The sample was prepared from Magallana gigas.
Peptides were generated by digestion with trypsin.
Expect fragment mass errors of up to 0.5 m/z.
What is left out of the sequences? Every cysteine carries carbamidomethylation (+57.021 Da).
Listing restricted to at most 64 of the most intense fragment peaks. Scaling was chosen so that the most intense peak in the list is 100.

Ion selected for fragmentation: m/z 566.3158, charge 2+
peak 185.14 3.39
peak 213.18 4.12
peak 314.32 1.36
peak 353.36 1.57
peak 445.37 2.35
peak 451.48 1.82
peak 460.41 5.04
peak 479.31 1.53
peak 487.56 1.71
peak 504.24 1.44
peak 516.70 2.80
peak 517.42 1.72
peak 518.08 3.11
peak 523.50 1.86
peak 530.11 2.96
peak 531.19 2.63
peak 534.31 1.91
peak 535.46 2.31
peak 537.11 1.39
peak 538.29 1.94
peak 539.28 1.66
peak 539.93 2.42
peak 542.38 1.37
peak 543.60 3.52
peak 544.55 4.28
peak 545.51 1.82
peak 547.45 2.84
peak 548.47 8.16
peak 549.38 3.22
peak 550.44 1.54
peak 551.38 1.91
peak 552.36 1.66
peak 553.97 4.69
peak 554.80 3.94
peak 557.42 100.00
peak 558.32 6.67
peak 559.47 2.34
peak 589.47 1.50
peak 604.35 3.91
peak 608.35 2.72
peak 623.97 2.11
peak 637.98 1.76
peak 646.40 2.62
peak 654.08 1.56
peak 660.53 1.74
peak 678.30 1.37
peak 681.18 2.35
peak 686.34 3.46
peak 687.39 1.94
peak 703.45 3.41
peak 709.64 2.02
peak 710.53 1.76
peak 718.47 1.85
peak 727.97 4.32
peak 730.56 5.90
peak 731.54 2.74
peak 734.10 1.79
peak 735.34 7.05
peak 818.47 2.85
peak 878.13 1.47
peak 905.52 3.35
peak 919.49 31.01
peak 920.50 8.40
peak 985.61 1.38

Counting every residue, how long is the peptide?
It has 10 residues.

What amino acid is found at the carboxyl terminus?
Lysine, i.e. K.

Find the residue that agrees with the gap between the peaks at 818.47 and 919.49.
A residue mass of 101.05, that of threonine (T), matches the observed gap of 101.02.

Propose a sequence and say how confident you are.
1. VLTDNSELLK	secure, 99%

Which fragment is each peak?
557.42	p-H2O^2
919.49	y_8
920.50	y_8 13C
460.41	y_8^2
213.18	b_2
686.34	y_6-NH3
703.45	y_6
185.14	a_2
818.47	y_7
687.39	y_6-NH3 13C

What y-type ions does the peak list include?
y6, y7 and y8.

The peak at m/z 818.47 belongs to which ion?
mz=818.47; ion=y_7; description=the last 7 residues (DNSELLK), charge 1+

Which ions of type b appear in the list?
b2.